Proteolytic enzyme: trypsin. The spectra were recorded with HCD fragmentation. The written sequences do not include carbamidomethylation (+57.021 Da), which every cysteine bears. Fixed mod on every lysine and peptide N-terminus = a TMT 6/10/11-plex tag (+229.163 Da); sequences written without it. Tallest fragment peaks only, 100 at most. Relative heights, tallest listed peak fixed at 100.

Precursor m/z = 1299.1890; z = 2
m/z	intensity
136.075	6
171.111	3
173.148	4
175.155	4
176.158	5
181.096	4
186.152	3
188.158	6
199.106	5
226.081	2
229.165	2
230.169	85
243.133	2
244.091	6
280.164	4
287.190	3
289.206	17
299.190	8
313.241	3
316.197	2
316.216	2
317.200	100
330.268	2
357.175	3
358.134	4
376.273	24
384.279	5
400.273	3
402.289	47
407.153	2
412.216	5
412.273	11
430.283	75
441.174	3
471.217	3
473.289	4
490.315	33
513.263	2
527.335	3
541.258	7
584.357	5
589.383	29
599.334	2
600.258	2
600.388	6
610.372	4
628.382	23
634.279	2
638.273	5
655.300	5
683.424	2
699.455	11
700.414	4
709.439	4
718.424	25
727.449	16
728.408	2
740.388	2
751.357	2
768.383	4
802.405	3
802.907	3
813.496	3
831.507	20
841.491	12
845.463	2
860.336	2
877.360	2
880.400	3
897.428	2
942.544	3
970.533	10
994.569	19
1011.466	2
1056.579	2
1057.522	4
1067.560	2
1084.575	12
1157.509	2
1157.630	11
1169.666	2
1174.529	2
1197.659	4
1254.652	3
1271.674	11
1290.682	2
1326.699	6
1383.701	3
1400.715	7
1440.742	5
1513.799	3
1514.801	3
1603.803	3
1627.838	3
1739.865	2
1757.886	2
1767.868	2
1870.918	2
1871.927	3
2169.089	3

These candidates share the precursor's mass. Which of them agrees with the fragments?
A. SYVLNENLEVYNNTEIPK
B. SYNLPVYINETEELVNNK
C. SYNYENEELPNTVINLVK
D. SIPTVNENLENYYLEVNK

D fits best. Matched ions (b and y): 2 for A, 3 for B, 2 for C and 24 for D.

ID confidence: 99%
Peak labels:
136.075 immonium Y
171.111 internal PT-CO
181.096 internal PT-H2O
199.106 internal PT
226.081 internal NE-H2O
230.169 whole tag
243.133 internal LE
244.091 internal NE
289.206 a1
317.200 b1
357.175 internal ENL
358.134 internal NEN
376.273 y1
402.289 a2
407.153 internal ENY
412.216 internal PTVN
412.273 b2-H2O
430.283 b2
441.174 internal NYY
471.217 internal NENL
473.289 y2-NH3
490.315 y2
527.335 b3
541.258 internal PTVNE
589.383 y3
600.388 a4
610.372 b4-H2O
628.382 b4
655.300 internal PTVNEN
699.455 a5
700.414 y4-H2O
709.439 b5-H2O
718.424 y4
727.449 b5
813.496 y5-H2O
831.507 y5
841.491 b6
942.544 a7
970.533 b7
994.569 y6
1056.579 a8
1084.575 b8
1157.630 y7
1169.666 a9
1197.659 b9
1254.652 y8-NH3
1271.674 y8
1290.682 prec-NH3(2+)
1326.699 b10
1383.701 y9-NH3
1400.715 y9
1440.742 b11
1513.799 y10
1514.801 y10 13C
1603.803 b12
1627.838 y11
1739.865 y12-NH3
1870.918 y13
1871.927 y13 13C